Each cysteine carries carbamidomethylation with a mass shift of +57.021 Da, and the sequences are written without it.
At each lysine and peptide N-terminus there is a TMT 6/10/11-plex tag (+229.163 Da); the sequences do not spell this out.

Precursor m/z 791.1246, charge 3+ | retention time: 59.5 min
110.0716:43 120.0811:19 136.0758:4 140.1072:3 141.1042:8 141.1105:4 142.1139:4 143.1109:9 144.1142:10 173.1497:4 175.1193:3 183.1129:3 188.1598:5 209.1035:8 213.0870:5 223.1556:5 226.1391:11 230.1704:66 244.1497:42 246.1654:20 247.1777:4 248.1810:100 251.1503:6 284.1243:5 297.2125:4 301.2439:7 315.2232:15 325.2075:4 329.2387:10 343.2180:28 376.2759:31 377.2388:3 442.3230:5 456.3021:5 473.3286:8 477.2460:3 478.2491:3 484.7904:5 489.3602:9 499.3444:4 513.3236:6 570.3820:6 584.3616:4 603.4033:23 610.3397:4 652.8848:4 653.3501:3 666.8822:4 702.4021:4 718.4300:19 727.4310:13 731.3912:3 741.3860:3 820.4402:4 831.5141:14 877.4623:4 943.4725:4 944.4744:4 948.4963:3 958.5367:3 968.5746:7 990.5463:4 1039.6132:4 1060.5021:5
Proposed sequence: ILFDIHQIIDSIQETK (very low)
Neutral mass: 2370.352 Da
Peaks accounted for: 230.17 cleaved tag, 110.07 imm. H, 376.28 y1, 603.40 b3, 718.43 b4, 120.08 imm. F, 831.51 b5, 968.57 b6, 484.79 b6^2, 702.40 y10^2

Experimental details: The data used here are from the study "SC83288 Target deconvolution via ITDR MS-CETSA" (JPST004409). Source species: Plasmodium falciparum. Target deconvolution of the antimalarial compound SC83288 in live Plasmodium falciparum using isothermal dose-response mass spectrometry cellular thermal shift assay (ITDR-MS-CETSA). Cells were treated with a 10-point drug concentration range plus DMSO, heated at one of four temperatures (37, 50, 55, 60 °C), and the dose series was multiplexed by TMT labelling and split into 20 high-pH fractions per temperature. Sample conditions: run type: fraction series; material: live cells; treatment: SC83288 dose series and vehicle (DMSO); thermal challenge temperature: 37 °C; TMT channels: 10-point SC83288 concentration range and DMSO; fraction: 8. Proteolysis: trypsin. Instrument used: Q Exactive. Fragmentation used: HCD.